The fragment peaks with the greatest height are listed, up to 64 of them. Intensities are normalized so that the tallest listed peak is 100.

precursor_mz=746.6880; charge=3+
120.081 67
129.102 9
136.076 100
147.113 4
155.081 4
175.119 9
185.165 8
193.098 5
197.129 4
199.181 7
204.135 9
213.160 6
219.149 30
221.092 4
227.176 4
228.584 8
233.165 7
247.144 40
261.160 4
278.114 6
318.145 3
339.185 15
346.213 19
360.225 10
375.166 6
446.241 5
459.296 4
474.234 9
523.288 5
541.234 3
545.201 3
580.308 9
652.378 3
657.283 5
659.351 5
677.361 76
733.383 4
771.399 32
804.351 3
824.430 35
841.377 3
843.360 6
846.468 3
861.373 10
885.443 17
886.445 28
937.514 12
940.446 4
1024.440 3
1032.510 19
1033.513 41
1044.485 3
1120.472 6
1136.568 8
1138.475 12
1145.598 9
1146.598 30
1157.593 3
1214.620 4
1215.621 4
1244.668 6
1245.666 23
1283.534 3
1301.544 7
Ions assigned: y(1) 147.11 | y(2) 204.14 | y(4) 360.23 | y(5) 523.29 | y(6) 580.31 | y(7) 677.36 | y(7)^2+ 339.19 | y(8) 824.43 | y(9) 937.51 | y(11) 1157.59 | y(12) 1214.62 | b(7) 657.28 | b(8) 804.35 | b(9) 861.37 | b(10) 1024.44 | b(12) 1138.48 | b(13) 1301.54 | y(1)-H2O 129.10 | b(9)-H2O 843.36 | b(12)-H2O 1120.47 | b(13)-H2O 1283.53 | internal-PG 155.08 | internal-GY-CO 193.10 | internal-GY 221.09 | internal-LF-CO 233.17 | internal-LF 261.16 | internal-GYG 278.11 | internal-PGY 318.15 | internal-PGYG 375.17 | internal-PGYGV 474.23 | immonium F 120.08 | immonium Y 136.08 | y(12) iso1 1215.62
First choice: LGEQGGDFGYGGYLFPGYGVGK
Confidence in the match: firm, 99%
Mods: none
Elemental formula: C105H144N24O31
Theoretical neutral mass: 2237.0429 Da
Mass error: -0.3 ppm
Matched intensity: 54%
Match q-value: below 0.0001
Protein's organism: Homo sapiens
Precursor neutral mass: 2237.042 Da
Probably co-isolated: FVVLFNPLEQER, charge 2, m/z 745.91; its peaks: y(1) 175.12 | b(2) 247.14 | b(3) 346.21 | b(4) 459.30 | y(6) 771.40 | y(7) 885.44 | y(8) 1032.51 | y(9) 1145.60 | y(10) 1244.67

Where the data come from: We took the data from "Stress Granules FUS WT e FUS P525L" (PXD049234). The sample derives from Homo sapiens. Recorded for this sample: material: stress granule immunoprecipitate; genotype: FUS P525L; treatment: anti-GFP pull-down (GFP-G3BP1); stress: sodium arsenite 0.5 mM. Digestion enzyme: trypsin. MS/MS on Orbitrap Exploris 480, fragmentation by HCD.